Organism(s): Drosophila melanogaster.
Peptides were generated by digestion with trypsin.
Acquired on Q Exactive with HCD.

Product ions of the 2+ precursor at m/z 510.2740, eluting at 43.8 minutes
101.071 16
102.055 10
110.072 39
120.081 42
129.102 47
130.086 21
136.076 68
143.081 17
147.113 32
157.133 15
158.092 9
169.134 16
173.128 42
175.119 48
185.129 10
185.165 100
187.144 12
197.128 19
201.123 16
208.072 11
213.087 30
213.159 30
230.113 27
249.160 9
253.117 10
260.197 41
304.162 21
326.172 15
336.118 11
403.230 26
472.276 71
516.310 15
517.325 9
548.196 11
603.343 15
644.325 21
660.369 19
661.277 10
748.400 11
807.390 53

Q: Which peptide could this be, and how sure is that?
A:
* VLYGDPDIK | 0.99

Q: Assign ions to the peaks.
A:
y1-18 129.102
y1-17 130.086
imm. Y 136.076
y1 147.113
a2 185.165
int(DP) 213.087
b2 213.159
y2 260.197
int(PDI) 326.172
int(YGD) 336.118
y4 472.276
y6 644.325
y7 807.390

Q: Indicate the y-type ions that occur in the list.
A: y1, y2, y4, y6 and y7.

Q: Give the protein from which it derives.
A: Uncharacterized protein, isoform B (Dmel\CG11710, Q9VRA1), residues 422 to 430.

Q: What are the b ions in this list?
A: b2.

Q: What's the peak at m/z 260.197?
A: m/z 260.197 = y2; the last 2 residues (IK), charge 1+.